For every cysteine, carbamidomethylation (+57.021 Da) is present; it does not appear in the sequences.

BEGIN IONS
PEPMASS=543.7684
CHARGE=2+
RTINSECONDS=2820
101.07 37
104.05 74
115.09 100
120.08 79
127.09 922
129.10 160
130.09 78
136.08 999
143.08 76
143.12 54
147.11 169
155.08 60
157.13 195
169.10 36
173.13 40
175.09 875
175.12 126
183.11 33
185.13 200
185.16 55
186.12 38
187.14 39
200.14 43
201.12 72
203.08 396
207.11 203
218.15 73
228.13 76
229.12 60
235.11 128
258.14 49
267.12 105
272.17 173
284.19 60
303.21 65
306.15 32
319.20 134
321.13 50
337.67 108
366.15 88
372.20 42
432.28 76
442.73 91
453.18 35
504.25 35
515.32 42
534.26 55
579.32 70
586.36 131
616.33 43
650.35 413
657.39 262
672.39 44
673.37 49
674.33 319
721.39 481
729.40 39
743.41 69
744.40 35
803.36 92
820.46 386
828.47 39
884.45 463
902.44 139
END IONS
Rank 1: AMYAAM[Oxidation]LTAK
Probability: 99%
Modified residues: oxidation on M6; Organism: Marchantia polymorpha; Precursor neutral mass: 1085.522 Da; Order taken from the database: A1-M2
Ions assigned:
  136.08 Imm-Y
  175.09 a2
  721.39 y7
  884.45 y8
  650.35 y6
  203.08 b2
  820.46 y8-CH4SO
  657.39 y7-CH4SO
  207.11 YA-CO internal
  147.11 y1
  129.10 y1-H2O
  319.20 y3
  586.36 y6-CH4SO
  235.11 YA internal
  115.09 AA-CO internal
  442.73 y8++
  366.15 b3
  130.09 y1-NH3
  432.28 y4
  143.08 AA internal
  104.05 Imm-M
  218.15 y2
  201.12 y2-NH3
  579.32 y5
  200.14 y2-H2O
  515.32 y5-CH4SO
  453.18 YAAM[Oxidation] internal
  306.15 YAA internal

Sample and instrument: Sampled organism(s): Marchantia polymorpha. Recorded for this sample: run type: fraction series; material: thallus with rhizoids; pooled conditions: Tak-1, Tak-2, Mpfer-1, Mpmri-1; extract: strong cation exchange fractionation; fraction: SCX fraction 6. The proteins had been digested by trypsin. Mass spectrometer Q Exactive Plus, fragmentation HCD.